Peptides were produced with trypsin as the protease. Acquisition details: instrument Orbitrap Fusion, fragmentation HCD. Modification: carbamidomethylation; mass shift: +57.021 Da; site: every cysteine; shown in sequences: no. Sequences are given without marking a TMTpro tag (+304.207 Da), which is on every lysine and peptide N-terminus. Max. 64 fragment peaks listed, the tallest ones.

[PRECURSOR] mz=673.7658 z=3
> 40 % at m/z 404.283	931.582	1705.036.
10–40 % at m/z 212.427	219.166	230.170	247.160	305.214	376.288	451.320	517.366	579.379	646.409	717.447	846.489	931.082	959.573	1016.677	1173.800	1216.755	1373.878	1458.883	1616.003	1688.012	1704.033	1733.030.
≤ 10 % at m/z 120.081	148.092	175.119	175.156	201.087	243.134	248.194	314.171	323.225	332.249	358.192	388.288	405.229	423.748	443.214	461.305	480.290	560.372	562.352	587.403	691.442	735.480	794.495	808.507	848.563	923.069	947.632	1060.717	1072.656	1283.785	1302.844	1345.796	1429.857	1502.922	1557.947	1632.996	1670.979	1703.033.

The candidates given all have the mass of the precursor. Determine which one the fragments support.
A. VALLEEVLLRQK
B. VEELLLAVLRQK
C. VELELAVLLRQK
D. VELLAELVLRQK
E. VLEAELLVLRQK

E, VLEAELLVLRQK.

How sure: near certain, 99%
Annotation:
mz,ion
451.320,y1
579.379,y2
735.480,y3
848.563,y4
947.632,y5
1060.717,y6
1173.800,y7
587.403,y7(2+)
1302.844,y8
1373.878,y9
1502.922,y10
1616.003,y11
808.507,y11(2+)
404.283,b1
517.366,b2
646.409,b3
717.447,b4
846.489,b5
959.573,b6
1072.656,b7
562.352,y2-NH3
376.288,a1
931.582,a6
314.171,LEA internal
443.214,LEAE internal
305.214,cleaved tag